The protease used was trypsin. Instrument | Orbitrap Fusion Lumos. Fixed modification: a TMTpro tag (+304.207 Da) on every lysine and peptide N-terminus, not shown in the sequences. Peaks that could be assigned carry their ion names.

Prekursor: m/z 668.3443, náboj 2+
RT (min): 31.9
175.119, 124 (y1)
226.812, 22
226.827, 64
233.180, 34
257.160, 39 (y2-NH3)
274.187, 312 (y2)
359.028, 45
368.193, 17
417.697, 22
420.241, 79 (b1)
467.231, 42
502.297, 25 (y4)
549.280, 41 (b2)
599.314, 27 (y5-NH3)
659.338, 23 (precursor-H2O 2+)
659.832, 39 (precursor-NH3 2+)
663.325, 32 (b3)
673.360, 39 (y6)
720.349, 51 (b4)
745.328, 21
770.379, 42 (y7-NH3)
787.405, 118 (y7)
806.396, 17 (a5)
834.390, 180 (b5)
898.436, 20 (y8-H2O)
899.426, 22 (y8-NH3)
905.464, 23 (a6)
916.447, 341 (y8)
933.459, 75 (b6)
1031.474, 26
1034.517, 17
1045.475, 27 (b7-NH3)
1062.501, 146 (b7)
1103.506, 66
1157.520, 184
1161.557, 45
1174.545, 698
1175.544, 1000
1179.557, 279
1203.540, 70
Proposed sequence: DENGNVEVR
Probability: 99%
Other possibilities: nothing close
Formula: C48[13C]7H91N15[15N]2O21 | Precursor error: -0.8 ppm | Matched intensity: 41% | Backbone bonds with an ion: 8 of 8 | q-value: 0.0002 | Neutral mass: 1334.674 Da | Residues whose order the peaks leave open: none